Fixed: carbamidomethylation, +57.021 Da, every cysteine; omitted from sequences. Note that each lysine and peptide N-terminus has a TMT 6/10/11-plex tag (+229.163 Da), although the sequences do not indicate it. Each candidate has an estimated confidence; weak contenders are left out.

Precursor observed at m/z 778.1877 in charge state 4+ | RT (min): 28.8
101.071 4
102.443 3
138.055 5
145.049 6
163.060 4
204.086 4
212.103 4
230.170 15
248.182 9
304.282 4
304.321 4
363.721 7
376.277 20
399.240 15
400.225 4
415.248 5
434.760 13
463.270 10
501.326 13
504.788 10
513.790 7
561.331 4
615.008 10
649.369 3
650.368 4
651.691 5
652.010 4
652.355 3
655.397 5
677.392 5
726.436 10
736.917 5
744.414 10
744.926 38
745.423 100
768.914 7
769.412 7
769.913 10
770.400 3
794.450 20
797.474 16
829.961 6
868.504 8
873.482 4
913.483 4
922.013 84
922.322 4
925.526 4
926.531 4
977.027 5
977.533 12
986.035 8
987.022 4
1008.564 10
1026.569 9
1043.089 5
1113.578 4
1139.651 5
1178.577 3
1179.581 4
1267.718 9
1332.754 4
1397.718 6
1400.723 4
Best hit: GLTPGAAAGTLQPSAPHSPRPQQGQVK - high, 99%
Modified residues: only the fixed ones
Theoretical neutral mass: 3108.7198 Da
Explained intensity: 46%
Bonds covered: 14 of 26
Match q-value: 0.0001
Neutral mass: 3108.722 Da
Order taken from the database: G1-T3, P4-G5, P16-H17, S18-V26
What each peak is: 922.013 y15++; 794.450 y12++; 376.277 y1+; 797.474 b7+; 230.170 whole tag; 501.326 b3+; 977.533 y16-NH3++; 726.436 b6+; 1008.564 b10-H2O+; 615.008 y15+++; 1026.569 b10+; 1267.718 b12+; 986.035 y16++; 868.504 b8+; 829.961 y13++; 677.392 y10++; 977.027 y16-H2O++; 655.397 b5+; 736.917 y11-H2O++; 1139.651 b11+; 926.531 b9+ 13C; 101.071 Imm-Q; 873.482 y14++; 925.526 b9+; 913.483 b18-H2O++

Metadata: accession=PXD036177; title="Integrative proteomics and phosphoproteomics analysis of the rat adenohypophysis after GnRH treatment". In terms of species, the sample is from Rattus norvegicus. Sample details: material: adenohypophysis; multiplexed conditions: negative control and GnRH (gonadorelin) treated. The proteins had been digested by trypsin. Instrument and fragmentation method: Q Exactive HF, HCD.